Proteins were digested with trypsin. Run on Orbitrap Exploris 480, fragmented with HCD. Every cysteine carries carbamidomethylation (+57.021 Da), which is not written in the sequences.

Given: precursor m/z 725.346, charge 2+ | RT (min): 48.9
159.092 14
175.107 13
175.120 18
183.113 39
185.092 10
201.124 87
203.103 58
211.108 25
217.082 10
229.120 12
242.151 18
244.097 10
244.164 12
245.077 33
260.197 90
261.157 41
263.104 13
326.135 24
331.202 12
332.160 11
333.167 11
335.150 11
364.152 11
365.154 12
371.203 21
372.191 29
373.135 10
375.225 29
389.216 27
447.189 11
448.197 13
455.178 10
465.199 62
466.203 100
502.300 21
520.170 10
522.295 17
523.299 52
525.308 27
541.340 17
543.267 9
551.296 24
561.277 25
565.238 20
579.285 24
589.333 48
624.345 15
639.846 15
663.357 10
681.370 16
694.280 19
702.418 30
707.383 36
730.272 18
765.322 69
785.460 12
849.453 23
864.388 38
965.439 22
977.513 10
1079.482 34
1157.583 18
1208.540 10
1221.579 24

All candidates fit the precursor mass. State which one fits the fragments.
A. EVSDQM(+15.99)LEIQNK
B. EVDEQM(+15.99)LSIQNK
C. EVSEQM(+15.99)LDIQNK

B, peptide EVDEQM(+15.99)LSIQNK. Match counts for b and y ions: 5 for A, 9 for B and 5 for C.

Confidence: confident
Labelled peaks:
201.124 → a(2)
211.108 → b(2)-H2O
229.120 → b(2)
261.157 → y(2)
326.135 → b(3)-H2O
371.203 → y(3)-H2O
372.191 → y(3)-NH3
373.135 → internal DEQ
389.216 → y(3)
455.178 → b(4)-H2O
502.300 → y(4)
520.170 → internal DEQM(+15.99)
589.333 → y(5)
702.418 → y(6)
730.272 → b(6)-H2O
785.460 → y(7)-CH4SO
849.453 → y(7)
977.513 → y(8)
1157.583 → y(10)-CH4SO
1221.579 → y(10)